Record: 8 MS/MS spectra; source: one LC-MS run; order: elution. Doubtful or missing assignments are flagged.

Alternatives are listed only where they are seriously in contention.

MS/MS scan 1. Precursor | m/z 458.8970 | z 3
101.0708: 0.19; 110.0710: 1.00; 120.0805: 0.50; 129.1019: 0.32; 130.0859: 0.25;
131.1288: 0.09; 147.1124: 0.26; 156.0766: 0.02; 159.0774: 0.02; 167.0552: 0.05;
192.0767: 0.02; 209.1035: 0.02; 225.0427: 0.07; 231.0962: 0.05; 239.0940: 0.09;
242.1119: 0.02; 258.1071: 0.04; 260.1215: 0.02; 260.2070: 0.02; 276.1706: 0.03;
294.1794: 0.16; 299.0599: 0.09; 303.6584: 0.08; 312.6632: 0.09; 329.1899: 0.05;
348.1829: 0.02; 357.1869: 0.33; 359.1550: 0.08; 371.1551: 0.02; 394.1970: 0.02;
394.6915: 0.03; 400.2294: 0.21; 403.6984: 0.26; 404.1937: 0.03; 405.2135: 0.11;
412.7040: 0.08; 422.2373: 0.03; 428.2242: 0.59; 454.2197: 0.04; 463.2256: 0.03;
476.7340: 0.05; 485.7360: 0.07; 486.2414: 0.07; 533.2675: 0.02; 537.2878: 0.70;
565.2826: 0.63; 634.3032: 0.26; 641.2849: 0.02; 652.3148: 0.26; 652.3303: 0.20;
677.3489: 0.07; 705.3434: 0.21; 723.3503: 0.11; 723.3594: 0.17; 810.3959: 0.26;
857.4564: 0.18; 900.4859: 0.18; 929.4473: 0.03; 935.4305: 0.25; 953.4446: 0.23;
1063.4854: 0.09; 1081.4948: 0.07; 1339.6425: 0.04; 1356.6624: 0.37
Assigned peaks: immonium H 110.07, a5 537.29, b5 565.28, b4 428.22, immonium F 120.08, b3 357.19, y1-H2O 129.10, b6 652.31, b8-H2O^2 403.70, b6-H2O 634.30, y1 147.11, y7 810.40, y1-NH3 130.09, b9-H2O 935.43, b9 953.44, a4 400.23, b7-H2O 705.34, y5 652.33, immonium Q 101.07, y6 723.36, y2 294.18, y3-NH3 405.21, b7 723.35, b10-H2O 1063.49, b8^2 412.70, internal TEQ 359.16, b10 1081.49, internal TE 231.10, a3 329.19, internal EQ 258.11, b8-NH3^2 404.19, y8-H2O 929.45, y3 422.24, y2-H2O 276.17, y4-H2O 533.27, internal SA 159.08, internal AH 209.10, internal SAT-H2O 242.11, internal SAT 260.12
Call: RAEAHSATEQFK
Confidence: 0.75

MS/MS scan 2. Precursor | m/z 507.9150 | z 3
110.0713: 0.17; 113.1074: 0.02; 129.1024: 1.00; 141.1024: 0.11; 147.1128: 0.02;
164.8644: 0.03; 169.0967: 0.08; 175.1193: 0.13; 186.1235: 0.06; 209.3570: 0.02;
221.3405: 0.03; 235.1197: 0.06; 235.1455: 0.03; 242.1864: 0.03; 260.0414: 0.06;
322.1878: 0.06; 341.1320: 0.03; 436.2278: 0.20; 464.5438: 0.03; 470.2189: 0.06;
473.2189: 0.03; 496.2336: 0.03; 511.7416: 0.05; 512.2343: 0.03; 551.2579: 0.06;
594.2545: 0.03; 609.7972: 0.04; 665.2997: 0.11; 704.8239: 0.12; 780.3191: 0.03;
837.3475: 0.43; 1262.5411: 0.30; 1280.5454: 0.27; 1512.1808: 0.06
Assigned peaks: y7 837.35, y10-H2O 1262.54, y10 1280.55, y3 436.23, y1 175.12, y11^2 704.82, y5 665.30, y11^3 470.22, y4 551.26, y2 322.19, y8^2 511.74, y6 780.32, b2 242.19
Call: LKEEK[+57.0215]GDNDNFR
Confidence: 0.70

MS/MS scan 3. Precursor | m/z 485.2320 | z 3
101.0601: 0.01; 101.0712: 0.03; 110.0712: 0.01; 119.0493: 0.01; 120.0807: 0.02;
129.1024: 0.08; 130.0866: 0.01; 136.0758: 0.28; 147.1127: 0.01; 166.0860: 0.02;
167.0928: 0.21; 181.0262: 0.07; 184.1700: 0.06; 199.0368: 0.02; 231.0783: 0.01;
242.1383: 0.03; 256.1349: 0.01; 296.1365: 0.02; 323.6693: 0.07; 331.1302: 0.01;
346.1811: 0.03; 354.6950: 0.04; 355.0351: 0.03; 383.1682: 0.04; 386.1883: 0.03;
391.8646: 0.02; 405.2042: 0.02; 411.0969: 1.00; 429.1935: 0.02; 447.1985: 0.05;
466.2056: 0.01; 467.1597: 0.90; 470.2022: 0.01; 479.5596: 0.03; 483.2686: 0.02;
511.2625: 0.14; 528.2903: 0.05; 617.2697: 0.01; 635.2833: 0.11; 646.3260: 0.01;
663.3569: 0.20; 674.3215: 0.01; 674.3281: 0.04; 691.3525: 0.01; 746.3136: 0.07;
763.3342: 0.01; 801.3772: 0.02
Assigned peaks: immonium Y 136.08, a5 663.36, b4-NH3 511.26, y5 635.28, y6-NH3 746.31, b4 528.29, y3 447.20, b5-NH3 674.33, internal STH[+57.0215] 383.17, immonium Q 101.07, b5^2 346.18, precursor-NH3^3 479.56, immonium F 120.08, y1 166.09, y3-H2O 429.19, b4-NH3^2 256.13, b5 691.35, y6 763.33, immonium H 110.07, y5-H2O 617.27, internal STH[+57.0215]S 470.20
Call: KRENYQSTH[+57.0215]SF
Confidence: 0.75

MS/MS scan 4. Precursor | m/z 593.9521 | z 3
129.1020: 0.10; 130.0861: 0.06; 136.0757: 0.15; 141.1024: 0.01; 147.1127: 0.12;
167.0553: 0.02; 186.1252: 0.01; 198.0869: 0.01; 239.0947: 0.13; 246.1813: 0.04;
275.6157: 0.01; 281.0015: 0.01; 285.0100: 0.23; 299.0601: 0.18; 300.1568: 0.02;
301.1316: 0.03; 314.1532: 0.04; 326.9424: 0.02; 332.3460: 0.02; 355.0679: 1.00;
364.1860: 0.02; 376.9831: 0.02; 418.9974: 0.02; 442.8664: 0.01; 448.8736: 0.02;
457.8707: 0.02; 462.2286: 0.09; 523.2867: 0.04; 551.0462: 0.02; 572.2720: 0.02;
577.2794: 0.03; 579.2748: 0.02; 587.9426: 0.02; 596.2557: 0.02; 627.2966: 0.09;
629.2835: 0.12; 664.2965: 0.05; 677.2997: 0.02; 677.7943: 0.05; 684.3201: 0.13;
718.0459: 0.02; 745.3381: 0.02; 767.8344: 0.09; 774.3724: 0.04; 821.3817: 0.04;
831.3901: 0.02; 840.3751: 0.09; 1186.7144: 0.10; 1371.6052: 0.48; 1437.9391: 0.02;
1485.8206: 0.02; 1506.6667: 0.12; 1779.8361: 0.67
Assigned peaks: precursor 1779.84, b12 1371.61, immonium Y 136.08, b6 684.32, y1 147.11, b11^2 629.28, y1-H2O 129.10, b13^2 767.83, b5 627.30, b8-NH3^2 462.23, y7 840.38, y1-NH3 130.09, b12-NH3^2 677.79, b5^2 314.15, y2 246.18, y4 523.29, y10^2 577.28, b12-H2O^2 677.30, precursor-H2O^3 587.94
Call: ERGFHGAK[+57.0215]SDDNYVK
Confidence: 0.70

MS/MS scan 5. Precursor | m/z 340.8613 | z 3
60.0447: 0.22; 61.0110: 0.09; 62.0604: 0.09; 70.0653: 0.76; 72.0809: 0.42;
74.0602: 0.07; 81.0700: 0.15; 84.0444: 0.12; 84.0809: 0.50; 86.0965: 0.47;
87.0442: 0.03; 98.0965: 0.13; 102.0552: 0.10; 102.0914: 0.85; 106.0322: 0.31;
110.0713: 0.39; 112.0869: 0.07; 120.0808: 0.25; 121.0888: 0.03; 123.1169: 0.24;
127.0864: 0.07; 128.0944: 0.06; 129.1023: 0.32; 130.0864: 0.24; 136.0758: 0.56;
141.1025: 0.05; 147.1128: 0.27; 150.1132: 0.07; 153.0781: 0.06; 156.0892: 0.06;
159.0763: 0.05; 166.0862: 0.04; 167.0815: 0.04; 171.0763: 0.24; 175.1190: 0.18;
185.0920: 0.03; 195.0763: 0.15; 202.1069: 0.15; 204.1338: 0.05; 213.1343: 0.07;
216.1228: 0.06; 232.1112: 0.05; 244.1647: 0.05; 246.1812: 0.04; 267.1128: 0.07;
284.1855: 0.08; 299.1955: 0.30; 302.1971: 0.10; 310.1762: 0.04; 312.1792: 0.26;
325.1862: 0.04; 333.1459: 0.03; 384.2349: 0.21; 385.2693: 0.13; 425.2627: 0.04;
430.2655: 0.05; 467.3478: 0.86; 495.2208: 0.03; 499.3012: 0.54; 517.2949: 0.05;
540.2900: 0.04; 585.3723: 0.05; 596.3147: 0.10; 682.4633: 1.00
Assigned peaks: immonium P 70.07, immonium L/I 86.10, immonium H 110.07, y2 312.18, b3 384.23, y1 175.12, b5 596.31, immonium R-NH3 112.09, y3^2 213.13, y3 425.26, y4 540.29
Call: [+57.0215]-RIGPDLHR
Confidence: 0.45

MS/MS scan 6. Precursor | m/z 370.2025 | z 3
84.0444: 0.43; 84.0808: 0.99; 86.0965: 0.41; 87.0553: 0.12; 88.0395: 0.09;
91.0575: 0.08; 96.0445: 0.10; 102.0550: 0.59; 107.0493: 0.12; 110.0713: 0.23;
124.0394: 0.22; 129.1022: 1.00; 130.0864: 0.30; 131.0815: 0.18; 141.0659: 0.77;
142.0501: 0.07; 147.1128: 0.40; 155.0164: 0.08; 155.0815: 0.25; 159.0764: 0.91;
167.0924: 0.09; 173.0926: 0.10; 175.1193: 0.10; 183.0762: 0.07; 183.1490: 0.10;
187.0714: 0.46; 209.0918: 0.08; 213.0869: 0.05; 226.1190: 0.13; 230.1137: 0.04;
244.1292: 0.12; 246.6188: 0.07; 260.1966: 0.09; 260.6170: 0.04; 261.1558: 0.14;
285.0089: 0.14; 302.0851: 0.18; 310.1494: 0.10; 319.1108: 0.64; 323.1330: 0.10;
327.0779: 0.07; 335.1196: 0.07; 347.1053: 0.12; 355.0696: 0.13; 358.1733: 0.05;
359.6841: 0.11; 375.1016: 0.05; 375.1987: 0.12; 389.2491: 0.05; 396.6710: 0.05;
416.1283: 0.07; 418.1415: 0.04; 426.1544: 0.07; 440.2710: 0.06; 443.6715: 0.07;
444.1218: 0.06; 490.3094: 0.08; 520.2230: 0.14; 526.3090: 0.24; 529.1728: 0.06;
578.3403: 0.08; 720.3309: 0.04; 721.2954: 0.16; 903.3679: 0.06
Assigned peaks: y1-H2O 129.10, immonium K-NH3 84.08, immonium L/I 86.10, y1 147.11, y1-NH3 130.09, immonium H 110.07, b4 520.22, b6^2 359.68, b5^2 310.15, y2 260.20, y4 490.31, b4^2 260.62
Call: HSTH[+57.0215]VVMLK
Confidence: 0.45
Not ruled out: H[+57.0215]STHVVMLK, probability 0.25; [+57.0215]-HSTHVVMLK, probability 0.05

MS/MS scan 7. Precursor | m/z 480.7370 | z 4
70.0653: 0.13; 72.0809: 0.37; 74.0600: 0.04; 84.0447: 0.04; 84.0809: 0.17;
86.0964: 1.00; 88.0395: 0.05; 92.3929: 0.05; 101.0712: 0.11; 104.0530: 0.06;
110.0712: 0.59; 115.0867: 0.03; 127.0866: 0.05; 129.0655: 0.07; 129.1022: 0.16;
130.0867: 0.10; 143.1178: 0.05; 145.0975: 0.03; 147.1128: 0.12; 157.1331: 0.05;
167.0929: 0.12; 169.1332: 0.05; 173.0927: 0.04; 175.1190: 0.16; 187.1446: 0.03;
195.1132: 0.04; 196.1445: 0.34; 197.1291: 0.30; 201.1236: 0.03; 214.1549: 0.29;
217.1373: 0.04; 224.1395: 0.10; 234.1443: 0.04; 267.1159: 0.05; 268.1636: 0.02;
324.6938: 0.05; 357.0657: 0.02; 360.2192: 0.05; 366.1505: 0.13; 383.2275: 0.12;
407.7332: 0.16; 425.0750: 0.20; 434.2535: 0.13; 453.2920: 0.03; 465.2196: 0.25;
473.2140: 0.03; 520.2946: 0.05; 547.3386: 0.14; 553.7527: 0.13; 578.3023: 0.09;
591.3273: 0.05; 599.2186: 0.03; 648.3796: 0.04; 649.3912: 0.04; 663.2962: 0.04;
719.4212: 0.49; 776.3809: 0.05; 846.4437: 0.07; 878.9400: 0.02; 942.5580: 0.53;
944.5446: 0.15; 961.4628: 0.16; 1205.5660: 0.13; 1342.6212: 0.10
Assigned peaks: immonium L/I 86.10, immonium H 110.07, immonium V 72.08, b4 465.22, y1 175.12, y10 1205.57, b3 366.15, y9^2 553.75, a1 167.09, immonium Q 101.07, y11 1342.62, b5 578.30, immonium D 88.04, immonium E-H2O 84.04, y11-NH3^2 663.30
Call: [+57.0215]-HGNVIHVGERDC[+57.0215]SVQR
Confidence: 0.25
Not ruled out: H[+57.0215]GNVIHVGERDC[+57.0215]SVQR, probability 0.15

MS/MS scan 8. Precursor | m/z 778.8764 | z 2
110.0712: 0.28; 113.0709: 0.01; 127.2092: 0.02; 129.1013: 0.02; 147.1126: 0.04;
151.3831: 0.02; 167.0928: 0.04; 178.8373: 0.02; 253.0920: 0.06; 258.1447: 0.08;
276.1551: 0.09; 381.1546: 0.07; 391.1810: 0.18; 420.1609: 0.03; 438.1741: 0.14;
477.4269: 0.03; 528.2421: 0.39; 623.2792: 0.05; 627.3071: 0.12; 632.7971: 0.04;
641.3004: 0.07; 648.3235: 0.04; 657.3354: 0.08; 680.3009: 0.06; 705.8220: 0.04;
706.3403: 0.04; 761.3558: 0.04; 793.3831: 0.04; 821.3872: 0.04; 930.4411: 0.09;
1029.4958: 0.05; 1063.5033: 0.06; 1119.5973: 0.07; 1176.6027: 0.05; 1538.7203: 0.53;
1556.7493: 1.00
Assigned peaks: precursor 1556.75, y4 528.24, immonium H 110.07, y3 391.18, y5 627.31, b7 930.44, y2 276.16, y2-H2O 258.14, y10^2 657.34, b3 381.15, b10^2 641.30, y8 1063.50, internal HD 253.09, b5 623.28, y9 1176.60, b8 1029.50, y10-H2O^2 648.32, y1 147.11, y6 821.39, b10-NH3^2 632.80, b11^2 705.82, y1-H2O 129.10
Call: ENHLEIH[+57.0215]VHDEK
Confidence: 0.60
Not ruled out: ENH[+57.0215]LEIHVHDEK, probability 0.05

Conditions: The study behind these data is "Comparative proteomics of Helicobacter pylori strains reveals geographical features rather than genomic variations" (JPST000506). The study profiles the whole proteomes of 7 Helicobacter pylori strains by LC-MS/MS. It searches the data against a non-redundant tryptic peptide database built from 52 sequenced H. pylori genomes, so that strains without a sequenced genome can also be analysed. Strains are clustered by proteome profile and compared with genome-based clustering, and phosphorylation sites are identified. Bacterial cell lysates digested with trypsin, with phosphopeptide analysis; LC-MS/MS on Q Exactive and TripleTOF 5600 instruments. Sample conditions: organism: Helicobacter pylori. The protein sample was treated with trypsin for digestion.